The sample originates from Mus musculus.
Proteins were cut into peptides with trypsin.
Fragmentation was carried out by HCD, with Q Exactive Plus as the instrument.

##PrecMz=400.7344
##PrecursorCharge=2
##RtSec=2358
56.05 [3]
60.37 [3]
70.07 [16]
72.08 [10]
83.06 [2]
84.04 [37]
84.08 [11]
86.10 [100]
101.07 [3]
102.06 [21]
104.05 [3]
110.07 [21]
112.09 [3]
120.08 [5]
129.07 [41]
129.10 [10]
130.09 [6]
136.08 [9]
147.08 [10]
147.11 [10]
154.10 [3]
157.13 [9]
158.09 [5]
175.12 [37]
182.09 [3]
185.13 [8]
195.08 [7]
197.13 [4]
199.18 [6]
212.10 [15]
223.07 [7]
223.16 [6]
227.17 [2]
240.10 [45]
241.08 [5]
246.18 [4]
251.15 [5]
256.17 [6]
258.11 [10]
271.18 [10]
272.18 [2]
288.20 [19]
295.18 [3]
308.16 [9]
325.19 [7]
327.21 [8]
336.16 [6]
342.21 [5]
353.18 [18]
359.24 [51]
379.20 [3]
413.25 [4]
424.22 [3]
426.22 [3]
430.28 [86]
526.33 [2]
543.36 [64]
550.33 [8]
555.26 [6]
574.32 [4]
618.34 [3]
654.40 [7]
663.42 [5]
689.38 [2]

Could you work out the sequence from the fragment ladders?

At charge 2+, a precursor m/z of 400.7344 gives a neutral mass of 799.454 Da.

Stepping through the y ions from the C-terminus, beginning from water plus a proton (19.018):
y1 175.12: +156.10 = R
y2 288.20: +113.08 = L/I
y3 359.24: +71.04 = A
y4 430.28: +71.04 = A
y5 543.36: +113.08 = L/I
Last y ion to whole peptide (MH+): 257.10 = tentatively A + W, or C(+57.02) + P, or E + Q, order unknown

From these steps alone: (257.10 Da)LAALR. Any L could be I.

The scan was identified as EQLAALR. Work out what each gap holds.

257.10 Da is EQ, whose residues add up to 257.101.
Calculated mass 799.455 Da; observed 799.454 Da.

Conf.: confident, 99%
Marked peaks:
86.10 immonium L/I
430.28 y4+
543.36 y5+
359.24 y3+
240.10 b2-H2O+
84.04 immonium E-H2O
175.12 y1+
102.06 a1+
288.20 y2+
353.18 b3-H2O+
271.18 y2-NH3+
258.11 b2+
157.13 LA-CO internal
185.13 LA internal
654.40 y6-NH3+
256.17 LAA internal
158.09 y1-NH3+
342.21 y3-NH3+
241.08 b2-NH3+
413.25 y4-NH3+
424.22 b4-H2O+
101.07 immonium Q
112.09 immonium R-NH3
272.18 y5++
526.33 y5-NH3+